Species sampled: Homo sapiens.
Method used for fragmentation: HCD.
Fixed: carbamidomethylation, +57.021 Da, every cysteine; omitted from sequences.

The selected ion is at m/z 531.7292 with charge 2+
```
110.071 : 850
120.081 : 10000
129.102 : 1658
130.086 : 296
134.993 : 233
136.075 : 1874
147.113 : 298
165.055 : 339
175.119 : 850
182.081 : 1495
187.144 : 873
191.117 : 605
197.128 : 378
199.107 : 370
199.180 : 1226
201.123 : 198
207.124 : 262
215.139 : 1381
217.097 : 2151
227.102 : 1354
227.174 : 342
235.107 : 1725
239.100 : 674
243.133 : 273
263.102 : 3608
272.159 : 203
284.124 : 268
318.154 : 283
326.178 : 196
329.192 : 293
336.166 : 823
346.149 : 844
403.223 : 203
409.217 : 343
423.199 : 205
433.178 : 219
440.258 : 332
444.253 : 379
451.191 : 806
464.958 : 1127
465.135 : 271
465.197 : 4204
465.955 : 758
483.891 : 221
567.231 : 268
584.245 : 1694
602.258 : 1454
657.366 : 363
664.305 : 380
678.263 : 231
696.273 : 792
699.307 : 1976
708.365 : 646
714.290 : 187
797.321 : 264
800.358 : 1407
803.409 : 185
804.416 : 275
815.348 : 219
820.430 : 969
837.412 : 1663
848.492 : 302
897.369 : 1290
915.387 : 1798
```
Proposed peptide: FDTPHPEGY (99%)
Mods: none
Calculated monoisotopic mass: 1061.4454 Da
Precursor mass error: -1.5 ppm
Backbone bonds with an ion: 7 of 8
From protein: E3 ubiquitin-protein ligase MGRN1 (MGRN1, O60291)
Position in protein: 44-52
Taxon: Homo sapiens
Order taken from the database: P6-E7
Peak assignments:
mz,ion
120.081,F immonium
465.197,y4
263.102,b2
699.307,y6
136.075,Y immonium
915.387,y8
235.107,a2
584.245,y5-H2O
182.081,y1
602.258,y5
800.358,y7
227.102,int(PE)
897.369,y8-H2O
110.071,H immonium
336.166,int(TPH)
451.191,int(DTPH)
239.100,y2
199.107,int(TP)
318.154,int(TPH-H2O)
284.124,int(PEG)